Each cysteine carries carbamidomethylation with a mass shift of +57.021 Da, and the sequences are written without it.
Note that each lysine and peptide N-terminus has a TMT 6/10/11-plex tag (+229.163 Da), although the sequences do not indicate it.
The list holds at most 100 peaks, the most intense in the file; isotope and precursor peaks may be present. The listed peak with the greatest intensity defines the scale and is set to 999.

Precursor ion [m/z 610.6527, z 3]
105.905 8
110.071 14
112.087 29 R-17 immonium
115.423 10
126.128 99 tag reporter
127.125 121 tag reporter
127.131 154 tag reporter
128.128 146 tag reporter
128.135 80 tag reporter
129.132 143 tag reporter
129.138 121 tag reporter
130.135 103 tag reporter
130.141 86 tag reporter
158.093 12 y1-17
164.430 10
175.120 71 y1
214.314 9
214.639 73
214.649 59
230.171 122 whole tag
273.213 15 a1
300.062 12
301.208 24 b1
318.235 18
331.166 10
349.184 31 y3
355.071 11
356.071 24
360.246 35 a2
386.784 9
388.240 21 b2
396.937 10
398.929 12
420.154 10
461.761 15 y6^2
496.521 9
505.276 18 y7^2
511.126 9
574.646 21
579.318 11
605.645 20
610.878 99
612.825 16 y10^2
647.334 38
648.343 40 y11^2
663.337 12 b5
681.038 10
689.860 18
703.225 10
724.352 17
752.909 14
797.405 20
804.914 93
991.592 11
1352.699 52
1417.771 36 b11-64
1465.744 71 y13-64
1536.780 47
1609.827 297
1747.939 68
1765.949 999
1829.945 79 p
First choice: ASM[+15.9949]AGASSSKESSR
Probability correct: 0.90
Not ruled out: none
Modifications: oxidation on M3 | Elemental formula: C67[13C]8H130N20[15N]2O28S | Theoretical neutral mass: 1828.9355 Da | Precursor error: +0.4 ppm | Share of listed intensity explained: 44% | Bonds covered: 9 of 13 | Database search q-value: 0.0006 | Organism: Homo sapiens | Neutral mass: 1828.936 Da

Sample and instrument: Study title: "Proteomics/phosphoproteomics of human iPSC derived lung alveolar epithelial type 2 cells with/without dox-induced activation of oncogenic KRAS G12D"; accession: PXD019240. Species: Homo sapiens. Experimental condition: strain: iPSC line with NKX2-1 GFP and SFTPC tdTomato reporters; material: iPSC-derived alveolar epithelial type 2 cells; genotype: doxycycline-inducible KRAS G12D in AAVS1; extract: whole proteome; tmt mix: doxycycline vs vehicle. enzyme=trypsin. Which instrument? Q Exactive HF-X. Charge deconvolution was applied to those fragments whose charge was readable.